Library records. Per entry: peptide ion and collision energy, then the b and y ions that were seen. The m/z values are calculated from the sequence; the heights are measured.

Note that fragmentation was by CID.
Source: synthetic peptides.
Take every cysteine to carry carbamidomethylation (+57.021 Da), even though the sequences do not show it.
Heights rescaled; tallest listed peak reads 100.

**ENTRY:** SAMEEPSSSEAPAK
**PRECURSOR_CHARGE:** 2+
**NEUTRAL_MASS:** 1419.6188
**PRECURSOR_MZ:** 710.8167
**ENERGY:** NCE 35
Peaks
1. (290.117 3%) b3
2. (315.203 10%) y3
3. (386.240 7%) y4
4. (419.159 6%) b4
5. (437.219 1%) y9^2+
6. (501.741 3%) y10^2+
7. (515.282 3%) y5
8. (548.202 26%) b5
9. (566.262 1%) y11^2+
10. (602.314 5%) y6
11. (631.782 25%) y12^2+
12. (645.255 2%) b6
13. (667.301 3%) y13^2+
14. (689.346 4%) y7
15. (732.287 1%) b7
16. (776.378 2%) y8
17. (819.319 2%) b8
18. (873.431 100%) y9
19. (906.351 2%) b9
20. (1002.474 24%) y10
21. (1035.394 6%) b10
22. (1106.431 16%) b11
23. (1131.516 12%) y11
24. (1262.557 1%) y12
25. (1274.521 2%) b13

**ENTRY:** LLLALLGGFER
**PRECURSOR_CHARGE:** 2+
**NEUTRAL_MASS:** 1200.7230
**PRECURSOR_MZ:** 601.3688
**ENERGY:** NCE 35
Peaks
1. (175.119 1%) y1
2. (227.175 9%) b2
3. (304.162 3%) y2
4. (340.259 8%) b3
5. (411.297 20%) b4
6. (451.230 7%) y3
7. (488.285 51%) y9^2+
8. (508.251 33%) y4
9. (524.381 40%) b5
10. (544.827 4%) y10^2+
11. (565.273 100%) y5
12. (637.465 56%) b6
13. (678.357 49%) y6
14. (694.486 24%) b7
15. (751.508 6%) b8
16. (791.441 25%) y7
17. (862.478 17%) y8
18. (898.576 3%) b9
19. (975.562 20%) y9
20. (1027.619 4%) b10

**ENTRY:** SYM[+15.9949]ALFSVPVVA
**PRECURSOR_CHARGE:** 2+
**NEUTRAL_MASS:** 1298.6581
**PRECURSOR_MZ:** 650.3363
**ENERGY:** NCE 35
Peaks
1. (189.123 1%) y2
2. (288.192 1%) y3
3. (385.245 62%) y4
4. (469.175 7%) b4
5. (484.313 17%) y5
6. (571.345 57%) y6
7. (582.259 80%) b5
8. (718.413 100%) y7
9. (729.328 76%) b6
10. (816.360 17%) b7
11. (831.497 5%) y8
12. (902.535 2%) y9
13. (915.428 60%) b8
14. (1111.549 7%) b10

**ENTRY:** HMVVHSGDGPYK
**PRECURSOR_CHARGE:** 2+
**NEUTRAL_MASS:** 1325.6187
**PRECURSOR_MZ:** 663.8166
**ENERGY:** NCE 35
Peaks
1. (269.107 38%) b2
2. (310.176 1%) y2
3. (318.653 2%) y6^2+
4. (368.175 20%) b3
5. (407.229 3%) y3
6. (430.698 1%) y8^2+
7. (464.250 72%) y4
8. (467.243 22%) b4
9. (480.233 2%) y9^2+
10. (509.232 3%) b10^2+
11. (529.767 2%) y10^2+
12. (579.277 2%) y5
13. (590.764 16%) b11^2+
14. (595.287 46%) y11^2+
15. (604.302 16%) b5
16. (636.299 11%) y6
17. (691.334 5%) b6
18. (723.331 25%) y7
19. (748.356 2%) b7
20. (860.390 52%) y8
21. (863.383 69%) b8
22. (920.404 4%) b9
23. (959.458 63%) y9
24. (1058.526 100%) y10
25. (1180.520 5%) b11
26. (1189.567 14%) y11

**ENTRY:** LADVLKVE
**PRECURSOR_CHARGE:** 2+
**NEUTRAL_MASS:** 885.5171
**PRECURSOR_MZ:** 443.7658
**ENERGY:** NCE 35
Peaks
1. (148.060 5%) y1
2. (185.128 34%) b2
3. (244.658 3%) y4^2+
4. (247.129 8%) y2
5. (300.155 22%) b3
6. (351.705 2%) y6^2+
7. (370.239 4%) b7^2+
8. (375.224 20%) y3
9. (387.224 3%) y7^2+
10. (399.224 23%) b4
11. (488.308 49%) y4
12. (512.308 17%) b5
13. (587.376 27%) y5
14. (640.403 11%) b6
15. (702.403 100%) y6
16. (739.471 14%) b7
17. (773.440 10%) y7

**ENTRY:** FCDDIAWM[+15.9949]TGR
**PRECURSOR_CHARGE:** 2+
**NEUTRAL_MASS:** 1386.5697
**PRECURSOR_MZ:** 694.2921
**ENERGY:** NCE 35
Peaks
1. (232.140 3%) y2
2. (308.106 14%) b2
3. (333.188 12%) y3
4. (333.655 3%) y5^2+
5. (423.133 10%) b3
6. (480.223 34%) y4
7. (538.160 18%) b4
8. (620.758 6%) y10^2+
9. (651.244 29%) b5
10. (666.303 65%) y5
11. (722.281 19%) b6
12. (737.340 100%) y6
13. (850.424 17%) y7
14. (908.361 15%) b7
15. (965.451 13%) y8
16. (1055.396 9%) b8
17. (1080.478 47%) y9
18. (1156.444 3%) b9
19. (1213.465 1%) b10
20. (1240.509 1%) y10

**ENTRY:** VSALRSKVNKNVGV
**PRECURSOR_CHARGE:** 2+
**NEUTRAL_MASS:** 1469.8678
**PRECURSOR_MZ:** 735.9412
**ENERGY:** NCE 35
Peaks
1. (516.314 5%) y5
2. (527.330 8%) b5
3. (542.335 25%) b10^2+
4. (550.830 2%) y10^2+
5. (599.357 18%) b11^2+
6. (607.372 1%) y11^2+
7. (614.362 4%) b6
8. (630.357 9%) y6
9. (642.891 2%) y12^2+
10. (648.891 100%) b12^2+
11. (677.402 35%) b13^2+
12. (686.407 22%) y13^2+
13. (729.425 2%) y7
14. (742.457 8%) b7
15. (841.525 14%) b8
16. (857.520 1%) y8
17. (944.552 4%) y9
18. (955.568 10%) b9
19. (1083.663 17%) b10
20. (1197.706 1%) b11

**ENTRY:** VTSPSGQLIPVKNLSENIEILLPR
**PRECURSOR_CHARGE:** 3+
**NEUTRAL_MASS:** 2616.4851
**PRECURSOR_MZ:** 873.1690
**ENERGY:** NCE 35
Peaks
1. (272.172 20%) y2
2. (370.737 3%) y6^2+
3. (385.256 48%) y3
4. (484.300 1%) y8^2+
5. (498.340 35%) y4
6. (604.356 3%) b12^2+
7. (611.424 40%) y5
8. (648.880 2%) y11^2+
9. (657.320 4%) b7
10. (705.901 2%) y12^2+
11. (717.919 10%) b14^2+
12. (740.466 100%) y6
13. (761.435 10%) b15^2+
14. (770.404 47%) b8
15. (819.483 4%) y14^2+
16. (825.957 8%) b16^2+
17. (853.551 19%) y7
18. (882.978 6%) b17^2+
19. (883.488 24%) b9
20. (924.551 39%) y16^2+
21. (939.520 37%) b18^2+
22. (967.594 26%) y8
23. (981.093 30%) y17^2+
24. (1004.042 15%) b19^2+
25. (1045.123 8%) y18^2+
26. (1060.583 19%) b20^2+
27. (1073.633 23%) y19^2+
28. (1079.609 7%) b11
29. (1096.636 15%) y9
30. (1117.149 51%) y20^2+
31. (1165.676 40%) y21^2+
32. (1173.668 23%) b22^2+
33. (1183.668 41%) y10
34. (1207.704 2%) b12
35. (1209.192 59%) y22^2+
36. (1222.194 2%) b23^2+
37. (1259.716 8%) y23^2+
38. (1296.752 6%) y11
39. (1321.747 1%) b13
40. (1410.795 12%) y12
41. (1434.832 1%) b14

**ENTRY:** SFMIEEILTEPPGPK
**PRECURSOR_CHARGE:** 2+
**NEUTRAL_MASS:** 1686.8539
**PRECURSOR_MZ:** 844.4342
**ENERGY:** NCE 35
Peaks
1. (301.187 2%) y3
2. (366.148 1%) b3
3. (398.240 4%) y4
4. (479.232 1%) b4
5. (495.293 100%) y5
6. (608.275 1%) b5
7. (624.335 18%) y6
8. (725.383 22%) y7
9. (727.384 1%) y13^2+
10. (737.317 4%) b6
11. (838.467 5%) y8
12. (850.401 2%) b7
13. (951.551 4%) y9
14. (963.486 12%) b8
15. (1064.533 12%) b9
16. (1080.594 4%) y10
17. (1193.576 28%) b10
18. (1209.636 3%) y11

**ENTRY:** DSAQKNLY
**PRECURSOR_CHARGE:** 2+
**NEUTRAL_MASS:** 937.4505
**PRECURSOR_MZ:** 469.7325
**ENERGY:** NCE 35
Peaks
1. (182.081 53%) y1
2. (203.066 5%) b2
3. (269.155 1%) y4^2+
4. (274.103 7%) b3
5. (295.165 8%) y2
6. (322.654 4%) b6^2+
7. (368.703 14%) y6^2+
8. (379.196 16%) b7^2+
9. (402.162 11%) b4
10. (409.208 5%) y3
11. (412.219 7%) y7^2+
12. (530.257 7%) b5
13. (537.303 18%) y4
14. (644.300 14%) b6
15. (665.362 17%) y5
16. (736.399 11%) y6
17. (757.384 100%) b7

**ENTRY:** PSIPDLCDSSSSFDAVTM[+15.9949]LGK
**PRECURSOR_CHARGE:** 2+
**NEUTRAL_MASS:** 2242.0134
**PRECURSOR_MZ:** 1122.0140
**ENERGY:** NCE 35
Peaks
1. (395.229 2%) b4
2. (464.254 4%) y4
3. (510.256 5%) b5
4. (542.771 1%) y10^2+
5. (565.301 17%) y5
6. (623.340 3%) b6
7. (664.370 6%) y6
8. (673.319 2%) y13^2+
9. (735.407 16%) y7
10. (783.371 3%) b7
11. (810.848 1%) y15^2+
12. (850.434 9%) y8
13. (867.390 3%) y16^2+
14. (898.398 15%) b8
15. (973.430 100%) y18^2+
16. (985.430 2%) b9
17. (997.502 12%) y9
18. (1029.972 25%) y19^2+
19. (1072.462 5%) b10
20. (1073.488 3%) y20^2+
21. (1084.534 13%) y10
22. (1159.494 2%) b11
23. (1171.566 12%) y11
24. (1246.526 1%) b12
25. (1258.598 9%) y12
26. (1345.630 32%) y13
27. (1393.594 2%) b13
28. (1460.657 15%) y14
29. (1508.621 15%) b14
30. (1579.658 3%) b15
31. (1620.688 18%) y15
32. (1678.726 10%) b16
33. (1733.772 9%) y16
34. (1779.774 2%) b17
35. (1848.799 1%) y17
36. (1926.810 2%) b18
37. (1945.852 15%) y18

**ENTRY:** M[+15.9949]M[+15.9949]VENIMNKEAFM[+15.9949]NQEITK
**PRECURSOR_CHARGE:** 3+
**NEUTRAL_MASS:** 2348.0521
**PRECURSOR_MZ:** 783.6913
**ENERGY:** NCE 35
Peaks
1. (248.160 6%) y2
2. (295.078 8%) b2
3. (361.245 6%) y3
4. (394.146 6%) b3
5. (440.216 3%) y7^2+
6. (490.287 7%) y4
7. (513.750 14%) y8^2+
8. (523.189 7%) b4
9. (549.268 3%) y9^2+
10. (562.251 4%) b9^2+
11. (613.790 7%) y10^2+
12. (618.346 11%) y5
13. (626.772 8%) b10^2+
14. (637.232 7%) b5
15. (662.291 24%) b11^2+
16. (677.837 11%) y11^2+
17. (732.389 27%) y6
18. (734.859 37%) y12^2+
19. (735.825 7%) b12^2+
20. (750.316 17%) b6
21. (800.379 23%) y13^2+
22. (809.343 10%) b13^2+
23. (856.921 17%) y14^2+
24. (866.364 6%) b14^2+
25. (879.424 23%) y7
26. (881.357 8%) b7
27. (913.942 31%) y15^2+
28. (930.393 7%) b15^2+
29. (978.464 66%) y16^2+
30. (995.399 20%) b8
31. (1026.492 21%) y8
32. (1027.998 90%) y17^2+
33. (1051.457 100%) b17^2+
34. (1097.530 13%) y9
35. (1101.981 18%) b18^2+
36. (1123.495 6%) b9
37. (1226.572 6%) y10
38. (1252.537 4%) b10
39. (1323.574 7%) b11